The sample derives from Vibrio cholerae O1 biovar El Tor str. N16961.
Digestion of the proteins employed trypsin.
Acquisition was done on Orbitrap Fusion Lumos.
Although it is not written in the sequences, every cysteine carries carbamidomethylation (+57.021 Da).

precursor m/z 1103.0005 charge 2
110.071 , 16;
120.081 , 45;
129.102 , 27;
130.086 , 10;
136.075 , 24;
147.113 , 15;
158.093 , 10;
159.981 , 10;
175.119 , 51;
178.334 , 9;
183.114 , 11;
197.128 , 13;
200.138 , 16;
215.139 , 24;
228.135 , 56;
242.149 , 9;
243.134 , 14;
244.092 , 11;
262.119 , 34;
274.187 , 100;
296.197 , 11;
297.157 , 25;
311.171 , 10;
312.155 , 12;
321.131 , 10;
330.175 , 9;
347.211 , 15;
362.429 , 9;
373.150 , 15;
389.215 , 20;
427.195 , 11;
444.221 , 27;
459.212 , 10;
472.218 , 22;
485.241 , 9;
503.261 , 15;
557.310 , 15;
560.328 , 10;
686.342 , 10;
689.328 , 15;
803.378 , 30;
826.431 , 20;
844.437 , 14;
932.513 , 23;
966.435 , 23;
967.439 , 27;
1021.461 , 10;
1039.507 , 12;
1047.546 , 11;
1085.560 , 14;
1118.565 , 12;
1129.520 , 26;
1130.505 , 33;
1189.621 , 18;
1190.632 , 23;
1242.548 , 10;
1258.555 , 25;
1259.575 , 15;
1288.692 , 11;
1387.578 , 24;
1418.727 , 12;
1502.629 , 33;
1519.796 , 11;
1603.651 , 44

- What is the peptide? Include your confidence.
  1) AGVFNLTDEEYYNWNDVR - 99%

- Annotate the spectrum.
  imm. F at 120.081 | imm. Y at 136.075 | y1-NH3 at 158.093 | y1 at 175.119 | internal-LT-H2O at 197.128 | a3 at 200.138 | internal-LT at 215.139 | b3 at 228.135 | internal-FN at 262.119 | y2 at 274.187 | y3 at 389.215 | b5-NH3 at 472.218 | y4-H2O at 485.241 | y4 at 503.261 | b7-NH3 at 686.342 | y5 at 689.328 | y6 at 803.378 | y7 at 966.435 | y7 isotope at 967.439 | y8 at 1129.520 | y9 at 1258.555 | y10 at 1387.578 | y11 at 1502.629 | y12 at 1603.651

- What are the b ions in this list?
  b3.